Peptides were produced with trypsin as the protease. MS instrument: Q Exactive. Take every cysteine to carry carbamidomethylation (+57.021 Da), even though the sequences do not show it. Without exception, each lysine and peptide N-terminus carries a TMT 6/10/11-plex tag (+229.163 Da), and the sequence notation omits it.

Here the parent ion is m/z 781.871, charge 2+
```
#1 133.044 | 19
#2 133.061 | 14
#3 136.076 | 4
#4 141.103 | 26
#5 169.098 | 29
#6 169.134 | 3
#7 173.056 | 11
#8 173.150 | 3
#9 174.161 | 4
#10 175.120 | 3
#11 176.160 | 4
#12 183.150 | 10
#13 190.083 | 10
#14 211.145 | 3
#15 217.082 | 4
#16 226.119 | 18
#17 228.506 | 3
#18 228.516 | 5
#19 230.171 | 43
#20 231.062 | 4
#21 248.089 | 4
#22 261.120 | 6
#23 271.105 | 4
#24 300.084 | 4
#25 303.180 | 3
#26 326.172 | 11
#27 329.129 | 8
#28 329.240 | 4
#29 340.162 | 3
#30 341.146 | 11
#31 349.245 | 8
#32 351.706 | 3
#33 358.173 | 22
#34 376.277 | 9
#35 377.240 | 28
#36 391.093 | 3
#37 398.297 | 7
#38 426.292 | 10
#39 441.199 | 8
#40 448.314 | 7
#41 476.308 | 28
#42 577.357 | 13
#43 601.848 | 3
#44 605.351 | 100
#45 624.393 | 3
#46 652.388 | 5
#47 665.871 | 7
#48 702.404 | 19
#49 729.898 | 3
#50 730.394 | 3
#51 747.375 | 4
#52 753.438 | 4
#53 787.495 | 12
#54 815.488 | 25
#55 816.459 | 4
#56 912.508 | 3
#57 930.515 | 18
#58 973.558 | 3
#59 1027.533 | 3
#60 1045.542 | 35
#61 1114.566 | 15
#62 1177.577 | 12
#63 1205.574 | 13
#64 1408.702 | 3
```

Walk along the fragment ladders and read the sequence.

With m/z 781.871 and charge 2+, the precursor has a neutral mass of 1561.727 Da.

y series | from C-terminus | start H2O + H+ (19.018):
y1 133.061: +114.043 = N
y2 190.083: +57.022 = G
y3 261.120: +71.037 = A
y4 358.173: +97.053 = P
Subtract the last y ion from the whole peptide (MH+): 1204.56 = residues not identified by this step

b ions in order from the N-terminus, measured from a proton (1.007):
b1 377.240: +376.233 = F with the terminal +229.16
b2 476.308: +99.068 = V
b3 605.351: +129.043 = E
b4 702.404: +97.053 = P
b5 815.488: +113.084 = L/I
b6 930.515: +115.027 = D
b7 1045.542: +115.027 = D
b8 1205.574: +160.032 = C(+57.02)

With a calculated mass of 1561.729 Da, FVEPIDDCPAGN is the matched peptide. Note that the steps do not separate L from I.

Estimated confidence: 99%
Ions assigned: 133.061: y1+; 190.083: y2+; 261.120: y3+; 358.173: y4+; 377.240: b1+; 476.308: b2+; 605.351: b3+; 702.404: b4+; 815.488: b5+; 930.515: b6+; 1045.542: b7+; 1205.574: b8+; 173.056: y2-NH3+; 340.162: y4-H2O+; 341.146: y4-NH3+; 912.508: b6-H2O+; 1027.533: b7-H2O+; 349.245: a1+; 448.314: a2+; 577.357: a3+; 787.495: a5+; 1177.577: a8+; 141.103: PA-CO internal; 169.098: PA internal; 183.150: PI-CO internal; 211.145: PI internal; 226.119: PAG internal; 231.062: DD internal; 326.172: VEP internal; 329.129: CPA internal; 391.093: DDC internal; 441.199: PIDD internal; 133.044: C(cam) immonium; 230.171: intact tag